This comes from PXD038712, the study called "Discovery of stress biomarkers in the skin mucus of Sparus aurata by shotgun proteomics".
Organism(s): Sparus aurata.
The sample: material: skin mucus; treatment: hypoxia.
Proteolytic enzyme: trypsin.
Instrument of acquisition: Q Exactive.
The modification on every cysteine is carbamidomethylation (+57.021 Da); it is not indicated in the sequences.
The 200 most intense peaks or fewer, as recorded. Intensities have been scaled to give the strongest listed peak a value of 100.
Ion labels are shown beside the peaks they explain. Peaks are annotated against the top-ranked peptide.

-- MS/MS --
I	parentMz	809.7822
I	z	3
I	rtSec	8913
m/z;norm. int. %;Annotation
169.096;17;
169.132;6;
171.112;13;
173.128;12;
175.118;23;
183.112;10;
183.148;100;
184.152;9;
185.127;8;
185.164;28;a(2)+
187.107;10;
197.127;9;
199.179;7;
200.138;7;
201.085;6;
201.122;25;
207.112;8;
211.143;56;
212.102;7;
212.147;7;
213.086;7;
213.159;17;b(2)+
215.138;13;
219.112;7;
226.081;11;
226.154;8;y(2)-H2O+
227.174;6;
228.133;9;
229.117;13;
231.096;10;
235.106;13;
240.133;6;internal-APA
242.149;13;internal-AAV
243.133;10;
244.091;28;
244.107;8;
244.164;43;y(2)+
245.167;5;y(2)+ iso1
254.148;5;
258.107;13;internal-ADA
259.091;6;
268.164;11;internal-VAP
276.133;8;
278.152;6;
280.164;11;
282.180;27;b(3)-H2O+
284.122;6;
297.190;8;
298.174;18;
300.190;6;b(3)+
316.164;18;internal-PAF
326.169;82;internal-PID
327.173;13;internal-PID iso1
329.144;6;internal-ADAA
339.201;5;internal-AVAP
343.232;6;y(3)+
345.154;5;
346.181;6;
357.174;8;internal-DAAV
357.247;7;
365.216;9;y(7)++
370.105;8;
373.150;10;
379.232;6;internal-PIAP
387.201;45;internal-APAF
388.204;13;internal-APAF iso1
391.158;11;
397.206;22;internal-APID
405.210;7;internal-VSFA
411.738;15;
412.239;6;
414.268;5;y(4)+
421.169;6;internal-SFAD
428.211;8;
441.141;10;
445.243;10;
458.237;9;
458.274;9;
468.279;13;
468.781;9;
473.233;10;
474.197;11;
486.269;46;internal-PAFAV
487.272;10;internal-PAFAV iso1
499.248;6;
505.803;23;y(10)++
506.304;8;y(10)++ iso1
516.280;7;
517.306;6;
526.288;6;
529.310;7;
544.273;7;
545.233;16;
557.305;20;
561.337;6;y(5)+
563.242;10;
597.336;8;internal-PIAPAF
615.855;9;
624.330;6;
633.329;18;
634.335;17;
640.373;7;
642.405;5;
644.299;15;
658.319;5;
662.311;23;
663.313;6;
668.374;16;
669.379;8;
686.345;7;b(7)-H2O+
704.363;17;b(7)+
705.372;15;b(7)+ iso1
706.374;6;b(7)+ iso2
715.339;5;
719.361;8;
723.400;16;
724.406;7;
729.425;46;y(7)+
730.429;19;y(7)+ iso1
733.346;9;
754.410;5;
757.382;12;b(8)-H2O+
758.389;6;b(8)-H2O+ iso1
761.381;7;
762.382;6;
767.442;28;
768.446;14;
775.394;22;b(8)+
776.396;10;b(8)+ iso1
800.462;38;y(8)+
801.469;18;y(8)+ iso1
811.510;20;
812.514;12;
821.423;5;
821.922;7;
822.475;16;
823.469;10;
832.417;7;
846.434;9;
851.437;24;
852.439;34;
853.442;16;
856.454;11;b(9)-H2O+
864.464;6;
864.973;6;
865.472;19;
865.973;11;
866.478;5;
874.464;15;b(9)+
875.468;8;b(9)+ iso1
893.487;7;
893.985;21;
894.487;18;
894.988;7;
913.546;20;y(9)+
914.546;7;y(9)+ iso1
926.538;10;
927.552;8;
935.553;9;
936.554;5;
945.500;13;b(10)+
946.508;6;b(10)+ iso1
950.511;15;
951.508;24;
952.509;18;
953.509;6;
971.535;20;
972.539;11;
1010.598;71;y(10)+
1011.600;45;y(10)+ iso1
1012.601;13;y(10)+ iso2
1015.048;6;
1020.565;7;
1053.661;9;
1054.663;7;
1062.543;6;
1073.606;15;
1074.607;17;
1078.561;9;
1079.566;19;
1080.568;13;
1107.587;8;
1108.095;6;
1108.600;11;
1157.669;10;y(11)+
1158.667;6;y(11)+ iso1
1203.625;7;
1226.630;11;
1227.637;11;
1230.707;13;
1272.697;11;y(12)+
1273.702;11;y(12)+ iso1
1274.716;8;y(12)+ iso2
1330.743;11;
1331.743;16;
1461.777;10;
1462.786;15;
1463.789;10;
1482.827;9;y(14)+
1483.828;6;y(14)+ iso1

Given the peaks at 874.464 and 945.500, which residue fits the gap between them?
The match is alanine (A): gap 71.036, residue mass 71.037.

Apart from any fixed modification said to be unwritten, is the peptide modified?
No, nothing to report.

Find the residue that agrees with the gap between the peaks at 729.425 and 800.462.
Delta = 71.037; match: alanine (A) (residue mass 71.037).

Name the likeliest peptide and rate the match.
IVSFADAAVAPIDFPIAPAFAVPK - confident, 99%

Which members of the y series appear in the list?
y2, y3, y4, y5, y7, y8, y9, y10, y11, y12 and y14.

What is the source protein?
acetyl-CoA C-acetyltransferase (ACAT1, A0A671W9A2), residues 306 to 329.

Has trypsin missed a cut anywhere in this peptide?
None present.